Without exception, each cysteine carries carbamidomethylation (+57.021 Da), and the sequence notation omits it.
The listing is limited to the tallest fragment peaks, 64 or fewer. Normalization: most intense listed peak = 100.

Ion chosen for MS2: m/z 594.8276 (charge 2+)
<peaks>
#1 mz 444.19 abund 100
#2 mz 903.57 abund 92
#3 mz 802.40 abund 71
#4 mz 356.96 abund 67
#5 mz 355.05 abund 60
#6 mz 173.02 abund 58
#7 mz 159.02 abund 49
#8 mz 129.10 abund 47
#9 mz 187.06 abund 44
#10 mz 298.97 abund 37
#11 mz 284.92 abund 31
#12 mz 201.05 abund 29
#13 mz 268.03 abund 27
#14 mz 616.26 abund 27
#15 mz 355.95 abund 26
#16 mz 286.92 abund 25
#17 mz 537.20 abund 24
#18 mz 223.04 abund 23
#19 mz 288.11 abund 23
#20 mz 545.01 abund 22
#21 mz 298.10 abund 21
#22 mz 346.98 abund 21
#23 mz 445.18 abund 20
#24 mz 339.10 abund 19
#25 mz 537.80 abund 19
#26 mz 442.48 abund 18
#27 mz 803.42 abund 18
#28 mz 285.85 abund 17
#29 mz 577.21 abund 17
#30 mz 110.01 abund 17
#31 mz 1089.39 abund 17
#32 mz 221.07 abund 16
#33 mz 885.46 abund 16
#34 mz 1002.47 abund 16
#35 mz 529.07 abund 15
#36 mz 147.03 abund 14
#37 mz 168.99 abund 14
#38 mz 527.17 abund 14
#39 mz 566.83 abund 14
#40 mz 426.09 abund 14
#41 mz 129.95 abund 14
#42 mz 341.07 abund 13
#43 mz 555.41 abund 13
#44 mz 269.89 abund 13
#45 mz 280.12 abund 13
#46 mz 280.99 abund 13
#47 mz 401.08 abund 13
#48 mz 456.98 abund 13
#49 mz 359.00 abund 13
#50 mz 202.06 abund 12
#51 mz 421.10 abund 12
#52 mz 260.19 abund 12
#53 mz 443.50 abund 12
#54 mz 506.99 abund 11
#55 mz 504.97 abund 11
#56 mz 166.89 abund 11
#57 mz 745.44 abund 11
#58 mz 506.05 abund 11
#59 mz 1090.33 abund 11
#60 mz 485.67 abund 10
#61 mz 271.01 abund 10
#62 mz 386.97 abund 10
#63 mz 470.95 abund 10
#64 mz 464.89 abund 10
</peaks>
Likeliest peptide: VSVTGEATPSLK
Probability: 99%
PTMs: none
Molecular formula: C51H89N13O19
Calculated monoisotopic mass: 1187.6398 Da
Error: +0.7 ppm
Assigned peaks: 444.19 is y4 or b5 | 903.57 is y9 | 802.40 is y8 | 159.02 is a2 | 129.10 is y1-H2O | 187.06 is b2 | 268.03 is b3-H2O | 616.26 is y6 | 803.42 is y8 iso1 | 1089.39 is y11 | 1002.47 is y10 | 147.03 is y1 | 168.99 is b2-H2O | 426.09 is b5-H2O | 260.19 is y2 | 745.44 is y7 | 1090.33 is y11 iso1

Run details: The sample material stems from Arabidopsis thaliana. Conditions of this sample: material: inflorescence. The peptides come from proteins digested with trypsin. Spectra were recorded on Orbitrap Fusion using HCD fragmentation. Low-resolution MS/MS; allow 0.5 m/z on fragment masses.